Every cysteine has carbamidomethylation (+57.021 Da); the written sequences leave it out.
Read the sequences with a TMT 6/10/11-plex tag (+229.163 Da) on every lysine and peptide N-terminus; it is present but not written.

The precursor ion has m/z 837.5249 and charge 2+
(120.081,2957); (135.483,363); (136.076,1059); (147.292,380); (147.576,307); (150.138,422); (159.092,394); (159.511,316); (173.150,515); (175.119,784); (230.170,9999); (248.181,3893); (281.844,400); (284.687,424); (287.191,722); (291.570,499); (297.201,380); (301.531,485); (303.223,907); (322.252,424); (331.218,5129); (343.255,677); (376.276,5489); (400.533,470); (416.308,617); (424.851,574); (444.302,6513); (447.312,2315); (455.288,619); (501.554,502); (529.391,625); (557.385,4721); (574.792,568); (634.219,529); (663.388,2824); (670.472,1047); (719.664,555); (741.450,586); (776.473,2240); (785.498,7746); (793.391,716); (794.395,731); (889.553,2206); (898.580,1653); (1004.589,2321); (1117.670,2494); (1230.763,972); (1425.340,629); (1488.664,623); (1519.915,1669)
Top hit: TLIIDILSEAK (0.99)
Backbone bonds with an ion: 9 of 10
Organism: Homo sapiens
Termini: one end was not made by the enzyme
Order not shown by the fragments: S8-E9
Assigned peaks: 230.17 [tag ion] | 303.22 [a1] | 331.22 [b1] | 376.28 [y1] | 416.31 [a2] | 444.30 [b2] | 447.31 [y2] | 455.29 [internal-LIID] | 529.39 [a3] | 557.39 [b3] | 663.39 [y4] | 670.47 [b4] | 776.47 [y5] | 785.50 [b5] | 889.55 [y6] | 898.58 [b6] | 1004.59 [y7] | 1117.67 [y8] | 1230.76 [y9]

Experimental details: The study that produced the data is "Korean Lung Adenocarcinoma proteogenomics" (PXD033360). Material from Homo sapiens was analysed. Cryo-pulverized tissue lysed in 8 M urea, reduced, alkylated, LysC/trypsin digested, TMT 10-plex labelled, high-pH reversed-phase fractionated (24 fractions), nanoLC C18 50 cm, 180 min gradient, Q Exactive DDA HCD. Sample conditions: material: lung tissue; clinical group: never-smoker lung adenocarcinoma without EGFR or ALK alteration; extract: tryptic peptides, high-pH reversed-phase fraction, global proteome; fraction: 23. enzyme=trypsin. MS instrument: Q Exactive | fragmentation: HCD.